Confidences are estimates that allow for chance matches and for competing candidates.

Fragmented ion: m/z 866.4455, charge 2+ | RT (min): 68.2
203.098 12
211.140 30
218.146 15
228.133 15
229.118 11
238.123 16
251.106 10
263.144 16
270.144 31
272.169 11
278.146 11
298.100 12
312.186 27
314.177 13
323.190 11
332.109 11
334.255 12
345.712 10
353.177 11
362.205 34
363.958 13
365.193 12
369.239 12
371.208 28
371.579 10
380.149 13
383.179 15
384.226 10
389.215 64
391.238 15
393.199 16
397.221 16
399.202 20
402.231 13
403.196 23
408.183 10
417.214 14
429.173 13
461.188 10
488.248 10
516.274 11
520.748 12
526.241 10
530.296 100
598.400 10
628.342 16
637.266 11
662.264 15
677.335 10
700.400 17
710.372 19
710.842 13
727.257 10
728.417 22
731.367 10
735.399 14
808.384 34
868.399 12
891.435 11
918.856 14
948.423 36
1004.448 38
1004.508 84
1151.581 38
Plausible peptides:
#1 LPTPATFPVYDPASGAK (prob. 70%)
Assigned peaks: 211.140 [b2], 218.146 [y2], 270.144 [internal TPA], 362.205 [y4], 391.238 [b4-H2O], 417.214 [internal PATF], 530.296 [y6], 808.384 [y8], 1004.508 [y10], 1151.581 [y11]

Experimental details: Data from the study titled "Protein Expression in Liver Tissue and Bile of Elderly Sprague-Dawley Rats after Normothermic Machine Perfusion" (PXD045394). The sample was prepared from Rattus norvegicus. Sample conditions: strain: Sprague-Dawley; material: liver tissue. The enzyme used for digestion was trypsin. Instrument | impact II.